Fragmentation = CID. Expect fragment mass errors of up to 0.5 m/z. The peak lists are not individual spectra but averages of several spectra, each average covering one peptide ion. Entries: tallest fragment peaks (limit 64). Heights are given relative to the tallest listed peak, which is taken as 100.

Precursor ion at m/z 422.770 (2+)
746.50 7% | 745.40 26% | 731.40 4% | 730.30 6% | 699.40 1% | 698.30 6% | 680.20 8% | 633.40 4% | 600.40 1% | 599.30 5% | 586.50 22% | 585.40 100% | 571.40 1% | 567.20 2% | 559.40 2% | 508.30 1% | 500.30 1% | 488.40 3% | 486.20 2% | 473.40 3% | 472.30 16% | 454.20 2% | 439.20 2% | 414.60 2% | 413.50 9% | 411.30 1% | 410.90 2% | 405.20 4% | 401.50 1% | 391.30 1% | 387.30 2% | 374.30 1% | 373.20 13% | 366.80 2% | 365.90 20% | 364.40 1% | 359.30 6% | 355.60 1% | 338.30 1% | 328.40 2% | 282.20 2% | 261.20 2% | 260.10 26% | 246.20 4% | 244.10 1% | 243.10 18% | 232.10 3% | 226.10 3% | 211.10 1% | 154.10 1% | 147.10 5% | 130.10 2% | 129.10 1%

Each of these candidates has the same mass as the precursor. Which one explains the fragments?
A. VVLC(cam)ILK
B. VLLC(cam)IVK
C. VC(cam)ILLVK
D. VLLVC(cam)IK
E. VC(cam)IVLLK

Candidate C: VC(cam)ILLVK.

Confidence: 99%
Ion assignments:
  147.10 y1
  232.10 a2
  243.10 b2-NH3
  246.20 y2
  260.10 b2
  359.30 y3
  373.20 b3
  374.30 b3 isotope
  413.50 precursor-H2O++
  472.30 y4
  473.40 y4 isotope
  486.20 b4
  585.40 y5
  586.50 y5 isotope
  599.30 b5
  600.40 b5 isotope
  698.30 b6
  699.40 b6 isotope
  745.40 y6
  746.50 y6 isotope